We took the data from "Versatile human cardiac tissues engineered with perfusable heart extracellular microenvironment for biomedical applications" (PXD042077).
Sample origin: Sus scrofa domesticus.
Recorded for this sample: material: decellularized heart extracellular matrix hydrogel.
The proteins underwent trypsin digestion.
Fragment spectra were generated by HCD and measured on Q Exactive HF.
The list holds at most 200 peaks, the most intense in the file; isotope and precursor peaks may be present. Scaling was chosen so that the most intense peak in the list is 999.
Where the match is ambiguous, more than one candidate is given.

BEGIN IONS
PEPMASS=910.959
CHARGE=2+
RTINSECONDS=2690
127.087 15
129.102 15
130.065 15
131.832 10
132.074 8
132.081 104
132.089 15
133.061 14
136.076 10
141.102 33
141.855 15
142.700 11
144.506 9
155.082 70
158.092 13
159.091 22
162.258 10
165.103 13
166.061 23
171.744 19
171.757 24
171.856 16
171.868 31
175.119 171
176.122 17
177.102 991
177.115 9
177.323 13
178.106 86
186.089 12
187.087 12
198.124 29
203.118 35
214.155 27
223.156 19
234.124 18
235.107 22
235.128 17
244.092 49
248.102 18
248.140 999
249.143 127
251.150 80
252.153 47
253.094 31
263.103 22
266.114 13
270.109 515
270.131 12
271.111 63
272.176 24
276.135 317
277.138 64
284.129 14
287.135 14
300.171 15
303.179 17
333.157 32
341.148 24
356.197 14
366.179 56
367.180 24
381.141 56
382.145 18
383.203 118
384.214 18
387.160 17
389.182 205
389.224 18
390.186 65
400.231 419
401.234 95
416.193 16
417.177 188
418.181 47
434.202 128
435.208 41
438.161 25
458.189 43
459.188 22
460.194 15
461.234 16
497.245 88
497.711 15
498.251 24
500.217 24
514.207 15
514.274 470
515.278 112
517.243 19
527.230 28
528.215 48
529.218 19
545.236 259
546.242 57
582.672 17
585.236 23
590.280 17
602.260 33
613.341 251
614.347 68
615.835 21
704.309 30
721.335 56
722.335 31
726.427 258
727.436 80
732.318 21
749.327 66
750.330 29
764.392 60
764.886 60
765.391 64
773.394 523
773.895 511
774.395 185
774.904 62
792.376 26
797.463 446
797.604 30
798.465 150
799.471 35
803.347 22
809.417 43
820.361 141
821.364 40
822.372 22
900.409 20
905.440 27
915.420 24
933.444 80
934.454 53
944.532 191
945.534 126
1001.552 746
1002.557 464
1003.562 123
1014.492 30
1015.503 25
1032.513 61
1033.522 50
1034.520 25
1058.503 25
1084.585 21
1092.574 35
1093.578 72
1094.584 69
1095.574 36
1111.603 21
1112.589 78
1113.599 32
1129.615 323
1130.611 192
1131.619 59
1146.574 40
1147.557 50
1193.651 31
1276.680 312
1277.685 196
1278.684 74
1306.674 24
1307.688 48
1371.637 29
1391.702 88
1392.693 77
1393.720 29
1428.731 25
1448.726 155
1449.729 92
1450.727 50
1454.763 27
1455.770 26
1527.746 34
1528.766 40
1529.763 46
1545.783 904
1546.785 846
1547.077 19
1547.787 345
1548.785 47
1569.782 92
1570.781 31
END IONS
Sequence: [+57.0215]-FAPGDFQGFALVNPQR
Estimated confidence: 55%
Peak annotations:
mz,ion
175.119,y(1)
303.179,y(2)
400.231,y(3)
514.274,y(4)
613.341,y(5)
726.427,y(6)
797.463,y(7)
944.532,y(8)
1001.552,y(9)
1129.615,y(10)
1276.680,y(11)
1391.702,y(12)
1448.726,y(13)
1545.783,y(14)
773.394,y(14)++
276.135,b(2)
545.236,b(5)
820.361,b(7)
158.092,y(1)-NH3
383.203,y(3)-NH3
497.245,y(4)-NH3
1112.589,y(10)-NH3
1528.766,y(14)-NH3
764.392,y(14)-H2O++
527.230,b(5)-H2O
177.102,a(1)
248.140,a(2)
517.243,a(5)
127.087,int PG-CO
155.082,int PG
186.089,int QG
235.107,int DF-CO
263.103,int DF
270.109,int PGD
333.157,int FQG
341.148,int APGD
417.177,int PGDF
602.260,int PGDFQG
176.122,y(1) M+1
178.106,a(1) M+1
249.143,a(2) M+1
271.111,int PGD M+1
277.138,b(2) M+1
401.234,y(3) M+1
418.181,int PGDF M+1
498.251,y(4)-NH3 M+1
515.278,y(4) M+1
546.242,b(5) M+1
614.347,y(5) M+1
727.436,y(6) M+1
773.895,y(14)++ M+1
774.395,y(14)++ M+2
774.904,y(14)++ M+3
798.465,y(7) M+1
799.471,y(7) M+2
821.364,b(7) M+1
822.372,b(7) M+2
945.534,y(8) M+1
1002.557,y(9) M+1
1003.562,y(9) M+2
1113.599,y(10)-NH3 M+1
1130.611,y(10) M+1
1131.619,y(10) M+2
1277.685,y(11) M+1
1278.684,y(11) M+2
1449.729,y(13) M+1
1450.727,y(13) M+2
1529.763,y(14)-NH3 M+1
1546.785,y(14) M+1
1547.787,y(14) M+2
1548.785,y(14) M+3